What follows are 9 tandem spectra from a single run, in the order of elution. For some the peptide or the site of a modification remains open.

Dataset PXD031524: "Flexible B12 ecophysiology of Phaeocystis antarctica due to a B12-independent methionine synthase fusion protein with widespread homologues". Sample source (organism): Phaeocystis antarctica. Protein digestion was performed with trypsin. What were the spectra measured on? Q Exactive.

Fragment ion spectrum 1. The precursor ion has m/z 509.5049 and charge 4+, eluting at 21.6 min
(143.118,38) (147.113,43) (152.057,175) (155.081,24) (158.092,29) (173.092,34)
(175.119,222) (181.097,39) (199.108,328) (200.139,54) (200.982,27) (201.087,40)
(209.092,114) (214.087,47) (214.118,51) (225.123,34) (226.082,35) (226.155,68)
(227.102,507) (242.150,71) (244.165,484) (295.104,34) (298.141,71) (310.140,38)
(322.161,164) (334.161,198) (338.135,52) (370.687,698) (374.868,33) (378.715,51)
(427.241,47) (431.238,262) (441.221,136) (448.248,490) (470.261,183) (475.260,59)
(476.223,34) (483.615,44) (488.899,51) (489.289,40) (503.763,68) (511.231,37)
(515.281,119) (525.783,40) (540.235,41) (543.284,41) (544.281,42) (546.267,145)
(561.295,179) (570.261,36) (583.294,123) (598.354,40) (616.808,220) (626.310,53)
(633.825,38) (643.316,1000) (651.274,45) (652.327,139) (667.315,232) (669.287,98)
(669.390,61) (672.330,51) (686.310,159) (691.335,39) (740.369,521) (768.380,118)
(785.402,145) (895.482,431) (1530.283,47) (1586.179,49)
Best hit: AKEENGGVEPEPEAKPEPK - secure, 99%
Formula: C87H139N23O33
Calculated monoisotopic mass: 2033.9906 Da
Precursor error: -0.0 ppm
Bond coverage: 9 of 18
Species: Phaeocystis antarctica
Matched peaks: y1 147.113, b2 200.139, int. GGV 214.118, y2-H2O 226.155, y2 244.165, int. PEA 298.141, y8 2+ 448.248, y4 470.261, y9-H2O 2+ 503.763, y10 2+ 561.295, y5 598.354, y11-H2O 2+ 616.808, int. PEPEAK 652.327, b7-NH3 669.287, y6 669.390, b7 686.310, y8 895.482

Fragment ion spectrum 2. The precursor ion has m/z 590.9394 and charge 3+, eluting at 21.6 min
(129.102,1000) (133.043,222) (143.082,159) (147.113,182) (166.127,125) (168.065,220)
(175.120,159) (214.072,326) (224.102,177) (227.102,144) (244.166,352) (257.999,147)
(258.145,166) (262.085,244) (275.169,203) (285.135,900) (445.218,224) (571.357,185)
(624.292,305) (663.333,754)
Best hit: FHGPGQSNGPEASTEQK - probable, 90%
Formula: C74H111N23O28
Calculated monoisotopic mass: 1769.7969 Da
Precursor error: -0.3 ppm
Bond coverage: 6 of 16
Species: Phaeocystis antarctica
Matched peaks: y1-H2O 129.102, y1 147.113, int. PE 227.102, y2-NH3 258.145, y2 275.169, b2 285.135, y8 2+ 445.218, b6 624.292, y6 663.333

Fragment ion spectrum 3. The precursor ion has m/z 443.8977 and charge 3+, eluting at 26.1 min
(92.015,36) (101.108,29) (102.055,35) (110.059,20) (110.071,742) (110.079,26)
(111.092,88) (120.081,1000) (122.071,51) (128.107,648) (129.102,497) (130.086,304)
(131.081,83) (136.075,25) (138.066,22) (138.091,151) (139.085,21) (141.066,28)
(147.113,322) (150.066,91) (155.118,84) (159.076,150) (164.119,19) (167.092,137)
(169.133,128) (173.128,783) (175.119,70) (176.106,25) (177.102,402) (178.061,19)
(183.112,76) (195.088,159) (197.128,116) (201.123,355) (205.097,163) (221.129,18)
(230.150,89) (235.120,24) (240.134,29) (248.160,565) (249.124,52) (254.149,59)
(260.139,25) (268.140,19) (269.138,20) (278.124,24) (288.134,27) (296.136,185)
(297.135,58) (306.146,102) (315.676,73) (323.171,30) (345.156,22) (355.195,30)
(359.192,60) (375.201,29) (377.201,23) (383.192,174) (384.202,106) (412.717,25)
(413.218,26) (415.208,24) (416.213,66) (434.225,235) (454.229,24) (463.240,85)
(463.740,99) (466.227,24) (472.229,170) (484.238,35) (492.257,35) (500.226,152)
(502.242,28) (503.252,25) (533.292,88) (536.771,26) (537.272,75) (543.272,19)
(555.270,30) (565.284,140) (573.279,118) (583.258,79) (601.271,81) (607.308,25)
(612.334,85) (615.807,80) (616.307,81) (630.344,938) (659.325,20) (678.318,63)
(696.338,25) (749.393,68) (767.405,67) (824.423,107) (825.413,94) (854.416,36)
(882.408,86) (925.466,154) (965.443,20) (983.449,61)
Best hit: no reliable match

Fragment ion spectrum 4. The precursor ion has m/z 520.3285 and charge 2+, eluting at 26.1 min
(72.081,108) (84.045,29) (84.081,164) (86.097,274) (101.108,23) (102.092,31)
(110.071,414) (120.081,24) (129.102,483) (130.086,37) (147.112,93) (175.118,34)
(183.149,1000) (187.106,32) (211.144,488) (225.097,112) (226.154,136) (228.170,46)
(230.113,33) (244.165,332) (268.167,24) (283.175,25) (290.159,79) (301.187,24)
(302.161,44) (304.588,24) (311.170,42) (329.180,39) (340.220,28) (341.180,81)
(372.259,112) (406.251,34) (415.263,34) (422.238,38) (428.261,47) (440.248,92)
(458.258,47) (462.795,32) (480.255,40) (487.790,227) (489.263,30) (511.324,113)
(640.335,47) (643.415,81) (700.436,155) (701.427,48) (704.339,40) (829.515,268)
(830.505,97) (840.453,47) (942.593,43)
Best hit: not identified

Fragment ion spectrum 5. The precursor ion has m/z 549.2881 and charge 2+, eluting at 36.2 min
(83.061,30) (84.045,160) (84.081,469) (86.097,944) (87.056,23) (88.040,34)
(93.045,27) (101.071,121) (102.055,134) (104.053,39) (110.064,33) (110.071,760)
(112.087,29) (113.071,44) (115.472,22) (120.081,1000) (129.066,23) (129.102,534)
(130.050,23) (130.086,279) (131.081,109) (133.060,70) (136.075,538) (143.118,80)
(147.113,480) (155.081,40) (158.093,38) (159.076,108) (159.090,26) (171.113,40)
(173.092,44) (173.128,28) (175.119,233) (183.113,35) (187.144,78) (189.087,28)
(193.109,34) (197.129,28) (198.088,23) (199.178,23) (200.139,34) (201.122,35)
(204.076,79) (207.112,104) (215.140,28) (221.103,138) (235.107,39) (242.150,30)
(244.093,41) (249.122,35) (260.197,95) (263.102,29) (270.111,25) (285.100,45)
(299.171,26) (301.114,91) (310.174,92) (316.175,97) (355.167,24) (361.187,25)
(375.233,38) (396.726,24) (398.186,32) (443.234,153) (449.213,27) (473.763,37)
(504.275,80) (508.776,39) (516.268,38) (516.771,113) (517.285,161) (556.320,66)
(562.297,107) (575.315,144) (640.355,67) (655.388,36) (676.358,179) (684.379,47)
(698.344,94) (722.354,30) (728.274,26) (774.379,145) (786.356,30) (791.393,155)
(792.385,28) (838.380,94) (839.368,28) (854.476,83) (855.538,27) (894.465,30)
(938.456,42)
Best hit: DQGLQLPGNR - uncertain, 45%
Matched peaks: immonium Q-NH3 84.045, immonium L/I 86.097, immonium N 87.056, a1 88.040, immonium Q 101.071, immonium R-NH3 112.087, y1-NH3 158.093, y1 175.119, b2 244.093, b3 301.114, y4 443.234, y5 556.320, y6 684.379, b8-H2O 791.393, b8-NH3 792.385, y8 854.476

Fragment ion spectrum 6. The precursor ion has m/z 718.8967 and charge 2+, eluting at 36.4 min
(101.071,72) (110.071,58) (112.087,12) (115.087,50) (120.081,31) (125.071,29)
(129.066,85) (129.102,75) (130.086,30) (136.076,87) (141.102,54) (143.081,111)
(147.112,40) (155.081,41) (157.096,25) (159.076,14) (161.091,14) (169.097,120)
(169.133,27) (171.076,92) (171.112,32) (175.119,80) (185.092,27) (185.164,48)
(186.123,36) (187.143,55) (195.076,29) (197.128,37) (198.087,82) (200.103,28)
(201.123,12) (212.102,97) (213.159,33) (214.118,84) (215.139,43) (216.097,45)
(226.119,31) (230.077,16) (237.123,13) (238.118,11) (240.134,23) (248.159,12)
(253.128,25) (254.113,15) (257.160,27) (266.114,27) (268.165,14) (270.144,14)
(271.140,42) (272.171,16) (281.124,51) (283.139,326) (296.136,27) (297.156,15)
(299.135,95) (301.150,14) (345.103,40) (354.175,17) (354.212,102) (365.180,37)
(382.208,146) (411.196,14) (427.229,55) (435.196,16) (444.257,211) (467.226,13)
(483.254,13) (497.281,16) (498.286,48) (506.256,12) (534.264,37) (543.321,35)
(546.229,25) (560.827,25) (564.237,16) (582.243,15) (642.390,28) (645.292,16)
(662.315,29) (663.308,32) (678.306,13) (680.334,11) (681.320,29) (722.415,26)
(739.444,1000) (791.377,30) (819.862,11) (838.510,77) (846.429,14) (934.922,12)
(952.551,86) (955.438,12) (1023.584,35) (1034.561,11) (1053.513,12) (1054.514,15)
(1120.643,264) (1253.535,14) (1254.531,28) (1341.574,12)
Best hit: not identified

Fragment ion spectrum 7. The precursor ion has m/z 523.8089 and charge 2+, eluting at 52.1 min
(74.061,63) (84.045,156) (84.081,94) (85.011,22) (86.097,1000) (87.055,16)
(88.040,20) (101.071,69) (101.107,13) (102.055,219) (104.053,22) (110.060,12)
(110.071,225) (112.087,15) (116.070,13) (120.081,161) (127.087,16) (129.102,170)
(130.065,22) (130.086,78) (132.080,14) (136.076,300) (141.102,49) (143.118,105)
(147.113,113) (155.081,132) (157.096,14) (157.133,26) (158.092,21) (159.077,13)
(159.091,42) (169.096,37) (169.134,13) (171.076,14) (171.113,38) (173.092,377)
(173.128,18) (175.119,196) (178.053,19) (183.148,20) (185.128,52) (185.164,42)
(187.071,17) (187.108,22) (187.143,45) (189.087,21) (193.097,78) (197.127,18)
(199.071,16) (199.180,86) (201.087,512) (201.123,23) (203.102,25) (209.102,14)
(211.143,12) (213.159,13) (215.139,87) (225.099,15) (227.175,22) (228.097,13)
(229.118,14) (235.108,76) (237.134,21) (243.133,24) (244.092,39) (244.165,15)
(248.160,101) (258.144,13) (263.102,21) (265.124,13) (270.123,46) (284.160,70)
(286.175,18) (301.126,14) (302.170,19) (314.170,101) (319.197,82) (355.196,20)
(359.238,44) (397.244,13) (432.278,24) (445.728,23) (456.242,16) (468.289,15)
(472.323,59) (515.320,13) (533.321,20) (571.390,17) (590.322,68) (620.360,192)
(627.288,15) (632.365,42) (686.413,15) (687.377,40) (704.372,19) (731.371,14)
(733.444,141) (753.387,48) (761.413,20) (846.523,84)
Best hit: no confident match

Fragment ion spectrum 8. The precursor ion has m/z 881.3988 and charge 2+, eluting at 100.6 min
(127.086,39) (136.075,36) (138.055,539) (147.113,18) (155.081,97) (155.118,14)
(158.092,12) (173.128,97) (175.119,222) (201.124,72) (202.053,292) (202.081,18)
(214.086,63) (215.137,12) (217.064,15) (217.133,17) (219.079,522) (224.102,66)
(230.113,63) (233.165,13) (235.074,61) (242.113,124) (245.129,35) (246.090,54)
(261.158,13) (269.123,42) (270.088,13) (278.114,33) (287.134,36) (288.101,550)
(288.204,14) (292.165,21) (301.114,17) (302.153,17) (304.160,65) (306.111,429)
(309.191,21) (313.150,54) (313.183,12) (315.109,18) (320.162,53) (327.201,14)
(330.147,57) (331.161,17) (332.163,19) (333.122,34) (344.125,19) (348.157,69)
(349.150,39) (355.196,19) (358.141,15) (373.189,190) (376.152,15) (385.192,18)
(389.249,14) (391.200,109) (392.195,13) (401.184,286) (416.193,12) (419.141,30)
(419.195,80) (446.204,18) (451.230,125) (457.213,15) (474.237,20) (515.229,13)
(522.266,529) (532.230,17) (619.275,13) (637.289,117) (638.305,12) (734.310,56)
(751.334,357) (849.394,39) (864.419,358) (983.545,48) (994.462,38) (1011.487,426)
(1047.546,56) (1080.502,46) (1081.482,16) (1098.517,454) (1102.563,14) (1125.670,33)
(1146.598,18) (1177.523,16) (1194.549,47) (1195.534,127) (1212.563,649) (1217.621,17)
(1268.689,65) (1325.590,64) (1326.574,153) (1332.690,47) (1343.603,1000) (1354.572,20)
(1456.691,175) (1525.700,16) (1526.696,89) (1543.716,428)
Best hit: no reliable match

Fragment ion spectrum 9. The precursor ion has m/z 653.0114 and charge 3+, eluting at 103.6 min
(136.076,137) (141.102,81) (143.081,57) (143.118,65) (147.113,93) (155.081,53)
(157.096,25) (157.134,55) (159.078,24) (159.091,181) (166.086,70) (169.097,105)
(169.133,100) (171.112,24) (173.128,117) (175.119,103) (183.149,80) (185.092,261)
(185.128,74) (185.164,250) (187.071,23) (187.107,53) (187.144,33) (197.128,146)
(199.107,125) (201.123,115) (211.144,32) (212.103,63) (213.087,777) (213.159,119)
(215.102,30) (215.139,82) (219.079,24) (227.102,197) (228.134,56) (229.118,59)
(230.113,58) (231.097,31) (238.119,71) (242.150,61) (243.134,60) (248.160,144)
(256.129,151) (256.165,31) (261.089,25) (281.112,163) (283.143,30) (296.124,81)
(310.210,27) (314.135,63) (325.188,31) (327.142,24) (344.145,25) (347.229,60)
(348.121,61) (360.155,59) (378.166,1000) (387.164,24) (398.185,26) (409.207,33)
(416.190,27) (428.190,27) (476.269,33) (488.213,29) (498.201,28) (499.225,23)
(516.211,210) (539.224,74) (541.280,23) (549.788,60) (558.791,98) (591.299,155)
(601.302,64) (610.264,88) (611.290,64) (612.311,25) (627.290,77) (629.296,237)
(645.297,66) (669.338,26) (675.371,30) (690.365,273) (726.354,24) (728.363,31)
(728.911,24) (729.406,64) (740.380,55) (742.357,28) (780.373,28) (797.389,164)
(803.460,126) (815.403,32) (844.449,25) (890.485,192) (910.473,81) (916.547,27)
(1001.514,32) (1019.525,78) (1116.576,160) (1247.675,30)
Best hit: VLPASMELPESIVDEVTK - secure, 99%
Formula: C86H145N19O30S
Calculated monoisotopic mass: 1956.0125 Da
Precursor error: -0.1 ppm
Bond coverage: 12 of 17
Species: Phaeocystis antarctica
Matched peaks: y1 147.113, a2 185.164, b2 213.159, int. PAS-H2O 238.119, y2 248.160, int. PAS 256.129, int. PES-H2O 296.124, b3 310.210, int. PES 314.135, int. VDE 344.145, y3 347.229, int. SME 348.121, y4 476.269, int. PASME 516.211, y10-H2O 2+ 549.788, y10 2+ 558.791, y5 591.299, int. PASMEL 629.296, y6 690.365, b7 728.363, y14-NH3 2+ 780.373, y15-H2O 2+ 815.403, y8 890.485, y9-H2O 1001.514, y9 1019.525, y10 1116.576